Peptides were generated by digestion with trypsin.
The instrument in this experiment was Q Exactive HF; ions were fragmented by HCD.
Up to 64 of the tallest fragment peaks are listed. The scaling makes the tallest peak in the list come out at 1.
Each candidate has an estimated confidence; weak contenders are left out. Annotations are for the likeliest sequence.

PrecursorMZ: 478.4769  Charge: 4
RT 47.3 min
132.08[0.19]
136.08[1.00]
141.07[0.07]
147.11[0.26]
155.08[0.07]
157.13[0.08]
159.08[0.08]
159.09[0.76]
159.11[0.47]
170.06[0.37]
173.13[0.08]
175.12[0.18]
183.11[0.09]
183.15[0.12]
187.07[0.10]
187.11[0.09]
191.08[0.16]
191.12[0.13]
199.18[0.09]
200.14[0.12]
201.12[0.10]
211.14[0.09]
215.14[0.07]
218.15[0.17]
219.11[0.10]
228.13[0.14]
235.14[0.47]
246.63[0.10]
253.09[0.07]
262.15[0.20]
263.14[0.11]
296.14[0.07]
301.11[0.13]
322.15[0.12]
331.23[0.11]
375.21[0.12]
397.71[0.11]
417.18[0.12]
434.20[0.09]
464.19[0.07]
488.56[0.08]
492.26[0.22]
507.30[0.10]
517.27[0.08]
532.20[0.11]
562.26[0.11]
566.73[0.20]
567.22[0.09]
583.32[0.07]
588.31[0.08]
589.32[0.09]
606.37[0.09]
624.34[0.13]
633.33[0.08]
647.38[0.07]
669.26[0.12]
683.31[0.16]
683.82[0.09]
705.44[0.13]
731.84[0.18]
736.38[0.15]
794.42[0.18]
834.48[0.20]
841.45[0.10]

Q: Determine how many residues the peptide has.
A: Residue count: 16.

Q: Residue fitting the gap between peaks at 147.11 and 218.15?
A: With a residue mass of 71.04, alanine (A) matches the gap of 71.04.

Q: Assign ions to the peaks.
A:
136.08: immonium Y
147.11: y1
159.09: immonium W
200.14: y2-H2O
201.12: y2-NH3
218.15: y2
235.14: a2
263.14: b2
331.23: y3
397.71: y7 2+
417.18: internal PGFD
464.19: internal DHPN
532.20: internal PGFDD
583.32: y5
669.26: internal PGFDDH
683.31: y12 2+
731.84: y13 2+
794.42: y7

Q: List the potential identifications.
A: VYWPGFDDHPNHDIAK
Conf.: confident, 99%

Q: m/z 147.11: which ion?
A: The peak at m/z 147.11 belongs to y1, i.e. the last residue (K), charge 1+.

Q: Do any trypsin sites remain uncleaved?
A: No site was missed.

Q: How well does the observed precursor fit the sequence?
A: The calculated m/z equals 478.4760; accordingly, the error equals +2.0 ppm.

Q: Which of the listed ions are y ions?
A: y1, y2, y3, y5, y7, y12 and y13.